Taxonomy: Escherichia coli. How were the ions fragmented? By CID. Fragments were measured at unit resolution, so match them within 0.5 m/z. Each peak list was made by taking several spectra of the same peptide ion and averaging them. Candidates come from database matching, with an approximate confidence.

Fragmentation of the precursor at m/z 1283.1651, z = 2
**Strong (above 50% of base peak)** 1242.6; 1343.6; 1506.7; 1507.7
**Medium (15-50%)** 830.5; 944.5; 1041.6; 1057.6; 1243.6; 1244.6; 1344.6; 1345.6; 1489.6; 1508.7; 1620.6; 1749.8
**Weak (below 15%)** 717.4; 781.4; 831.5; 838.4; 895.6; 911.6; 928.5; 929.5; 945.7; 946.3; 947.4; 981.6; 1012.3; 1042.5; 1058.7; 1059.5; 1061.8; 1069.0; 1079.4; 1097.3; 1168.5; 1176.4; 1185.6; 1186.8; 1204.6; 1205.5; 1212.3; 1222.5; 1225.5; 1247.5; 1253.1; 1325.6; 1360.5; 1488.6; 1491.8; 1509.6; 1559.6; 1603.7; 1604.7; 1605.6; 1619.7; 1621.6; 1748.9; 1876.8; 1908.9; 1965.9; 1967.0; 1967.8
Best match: QTISLGGC(cam)EIYTGQLNGTEVALLK
Assignment confidence: 0.99
Mods: carbamidomethylation on C8
Molecular formula: C111H185N29O38S
Matched intensity: 65%
Organism: Escherichia coli
Order taken from the database: Q1-S4, L5-G6, G17-K24
Ions assigned: 830.5 = y8, 944.5 = y9 +N, 1057.6 = y10 +L, 1185.6 = y11 +Q, 1242.6 = y12 +G, 1343.6 = y13 +T, 1506.7 = y14 +Y, 1619.7 = y15 +I, 1748.9 = y16 +E, 1908.9 = y17 +C(cam), 1965.9 = y18 +G, 1069.0 = y20++ +LG, 946.3 = b9, 1222.5 = b11 +IY, 1225.5 = y12-NH3, 1325.6 = y13-H2O, 1204.6 = b11-H2O, 1205.5 = b11-NH3, 1603.7 = b15-H2O, 1604.7 = b15-NH3, 1876.8 = b18-NH3, 1168.5 = y22++ or y11-NH3, 831.5 = y8 isotope, 1058.7 = y10 isotope, 1243.6 = y12 isotope, 1344.6 = y13 isotope, 1507.7 = y14 isotope, 1605.6 = b15-NH3 isotope, 1749.8 = y16 isotope, 1967.0 = y18 isotope